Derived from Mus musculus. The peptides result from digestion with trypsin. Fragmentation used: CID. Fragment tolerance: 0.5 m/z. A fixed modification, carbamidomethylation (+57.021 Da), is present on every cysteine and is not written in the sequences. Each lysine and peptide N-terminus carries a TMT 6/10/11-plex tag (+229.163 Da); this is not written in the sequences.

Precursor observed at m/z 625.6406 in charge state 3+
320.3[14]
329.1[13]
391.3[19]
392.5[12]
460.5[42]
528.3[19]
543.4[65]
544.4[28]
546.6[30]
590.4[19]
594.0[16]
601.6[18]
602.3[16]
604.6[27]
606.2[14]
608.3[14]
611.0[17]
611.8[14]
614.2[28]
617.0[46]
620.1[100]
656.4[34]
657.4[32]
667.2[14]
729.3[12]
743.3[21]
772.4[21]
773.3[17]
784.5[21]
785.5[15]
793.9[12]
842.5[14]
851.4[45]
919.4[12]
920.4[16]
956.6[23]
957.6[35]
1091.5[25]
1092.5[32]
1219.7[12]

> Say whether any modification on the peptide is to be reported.
No, nothing to report.

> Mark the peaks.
{"391.3": "y3", "528.3": "y4", "657.4": "y5", "772.4": "y6", "919.4": "y7", "460.5": "y7^2+", "1091.5": "y9", "546.6": "y9^2+", "1219.7": "y10", "667.2": "y11^2+", "543.4": "b3", "656.4": "b4", "784.5": "b5", "956.6": "b7", "743.3": "b11^2+", "793.9": "b12^2+", "851.4": "b13^2+", "544.4": "b3 isotope"}

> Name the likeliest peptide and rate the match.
{"LAELQGDFDEHTDR": "99%"}

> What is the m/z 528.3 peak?
Peak at m/z 528.3, assigned y4: the last 4 residues (HTDR), charge 1+.

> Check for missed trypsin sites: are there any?
Count: 0.